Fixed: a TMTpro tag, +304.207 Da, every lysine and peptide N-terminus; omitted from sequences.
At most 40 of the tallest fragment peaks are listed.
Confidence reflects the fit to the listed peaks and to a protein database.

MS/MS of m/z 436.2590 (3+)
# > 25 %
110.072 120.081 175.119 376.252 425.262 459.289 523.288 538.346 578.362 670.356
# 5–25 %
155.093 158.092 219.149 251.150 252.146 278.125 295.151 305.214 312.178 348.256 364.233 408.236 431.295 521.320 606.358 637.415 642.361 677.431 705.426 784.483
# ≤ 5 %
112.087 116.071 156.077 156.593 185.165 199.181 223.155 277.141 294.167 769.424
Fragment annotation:
mz,ion
110.072,imm H
112.087,imm R-17
120.081,imm F
156.593,y2^2+
158.092,y1-17
175.119,y1
223.155,int. LH-28
251.150,int. LH
294.167,y2-18
295.151,y2-17
305.214,whole tag
312.178,y2
348.256,a1
364.233,int. LLH
376.252,b1
408.236,y3-17
425.262,y3
459.289,b2-64
521.320,y4-17
523.288,b2
538.346,y4
606.358,b3-64
637.415,y5
642.361,a3
670.356,b3
705.426,b4-64
769.424,b4
784.483,y6
Top hit: AM(ox)FVLLHR (secure)
Calculated mass: 1305.7552 Da | Share of listed intensity explained: 88% | Bond coverage: 7 of 7 | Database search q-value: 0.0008 | Taxon: Homo sapiens | Precursor neutral mass: 1305.755 Da

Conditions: Derived from Homo sapiens. Heart tissue reduced/alkylated (TCEP, chloroacetamide), SP3 Lys-C/trypsin digestion, TiO2 then Fe-NTA phosphopeptide enrichment, TMTpro labelling, high-pH reversed-phase fractionation into 12 fractions, nanoLC C18 on Q Exactive HF-X, DDA top15 HCD. Digestion enzyme: trypsin. Spectrometer: Q Exactive HF-X. Note that fragments of known charge are reported as if singly charged.